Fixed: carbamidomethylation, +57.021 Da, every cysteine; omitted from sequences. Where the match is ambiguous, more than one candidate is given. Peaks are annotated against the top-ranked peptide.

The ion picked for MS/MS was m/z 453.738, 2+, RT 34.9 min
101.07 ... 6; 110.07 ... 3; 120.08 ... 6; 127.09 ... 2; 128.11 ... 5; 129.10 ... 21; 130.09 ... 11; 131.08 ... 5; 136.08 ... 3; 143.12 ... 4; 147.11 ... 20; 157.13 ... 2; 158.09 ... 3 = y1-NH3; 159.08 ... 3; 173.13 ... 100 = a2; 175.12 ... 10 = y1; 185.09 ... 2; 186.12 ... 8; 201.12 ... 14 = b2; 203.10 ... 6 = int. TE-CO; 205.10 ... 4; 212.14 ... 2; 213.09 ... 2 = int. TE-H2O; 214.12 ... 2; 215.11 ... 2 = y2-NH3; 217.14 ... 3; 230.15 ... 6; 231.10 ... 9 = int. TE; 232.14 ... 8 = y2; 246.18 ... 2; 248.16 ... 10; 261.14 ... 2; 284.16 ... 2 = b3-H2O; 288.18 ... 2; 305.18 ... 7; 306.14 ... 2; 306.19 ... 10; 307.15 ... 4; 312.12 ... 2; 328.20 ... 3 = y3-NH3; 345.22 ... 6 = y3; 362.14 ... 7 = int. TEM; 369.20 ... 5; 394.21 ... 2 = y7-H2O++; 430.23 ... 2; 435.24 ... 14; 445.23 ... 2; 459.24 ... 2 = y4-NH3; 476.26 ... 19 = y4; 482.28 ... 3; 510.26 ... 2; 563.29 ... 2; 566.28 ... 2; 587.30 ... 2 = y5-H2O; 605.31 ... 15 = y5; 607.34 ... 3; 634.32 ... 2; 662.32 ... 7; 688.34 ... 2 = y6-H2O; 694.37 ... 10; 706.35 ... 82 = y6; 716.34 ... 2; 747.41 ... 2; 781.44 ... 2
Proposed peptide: TVTEMIGR
Chance of being right: 0.99
Other candidates: -
Modifications: none
Elemental formula: C37H67N11O13S
Intensity explained: 58%
Backbone bonds with an ion: 6 of 7
Order taken from the database: T1-V2

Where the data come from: Recorded for this sample: organism: Arabidopsis thaliana; strain: Col-0; material: purified chloroplasts from rosette leaves; time: about 9 weeks after sowing; medium: potting mix, short day (10 h light); extract: PreOmics iST lysis, S-trap tryptic digest. Digestion of the proteins employed trypsin. Peptides were fragmented with HCD and the spectra were recorded on Q Exactive HF.